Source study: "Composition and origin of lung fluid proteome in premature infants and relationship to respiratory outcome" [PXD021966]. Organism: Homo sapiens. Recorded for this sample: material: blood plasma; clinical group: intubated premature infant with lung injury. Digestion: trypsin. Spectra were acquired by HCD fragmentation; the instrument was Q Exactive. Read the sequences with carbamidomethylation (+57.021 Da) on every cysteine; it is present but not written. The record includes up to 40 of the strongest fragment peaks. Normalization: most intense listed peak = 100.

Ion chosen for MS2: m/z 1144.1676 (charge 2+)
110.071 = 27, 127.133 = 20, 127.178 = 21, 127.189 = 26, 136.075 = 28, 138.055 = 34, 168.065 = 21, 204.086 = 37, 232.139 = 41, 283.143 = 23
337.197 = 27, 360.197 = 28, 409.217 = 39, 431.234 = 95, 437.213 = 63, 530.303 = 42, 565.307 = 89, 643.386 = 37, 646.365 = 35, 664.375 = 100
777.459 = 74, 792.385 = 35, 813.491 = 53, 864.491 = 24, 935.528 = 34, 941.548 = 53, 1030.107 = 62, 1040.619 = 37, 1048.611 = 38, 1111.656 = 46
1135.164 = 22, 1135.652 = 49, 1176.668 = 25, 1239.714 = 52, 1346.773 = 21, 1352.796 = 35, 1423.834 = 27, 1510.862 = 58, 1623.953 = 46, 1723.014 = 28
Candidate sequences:
  LDAHKVLSALQAVQGLLVAQGR 0.99
Modified residues: none
Chemical formula: C101H175N31O29
Calculated monoisotopic mass: 2286.3172 Da
Cleavages seen: 17 of 21
Protein match: Angiotensinogen (AGT, P01019)
Residues the ladder does not order: L1-D2, A3-H4, G15-L16, G21-R22
Ion assignments: 110.07 immonium H; 232.14 y2; 337.20 internal-AHK; 360.20 y3; 409.22 a4; 431.23 y4; 437.21 b4; 530.30 y5; 565.31 b5; 643.39 y6; 646.37 b6-H2O; 664.38 b6; 777.46 b7; 813.49 y8; 864.49 b8; 935.53 b9; 941.55 y9; 1030.11 y20++; 1040.62 y10; 1048.61 b10; 1111.66 y11; 1135.16 precursor-H2O++; 1135.65 precursor-NH3++; 1176.67 b11; 1239.71 y12; 1346.77 b13; 1352.80 y13; 1423.83 y14; 1510.86 y15; 1623.95 y16; 1723.01 y17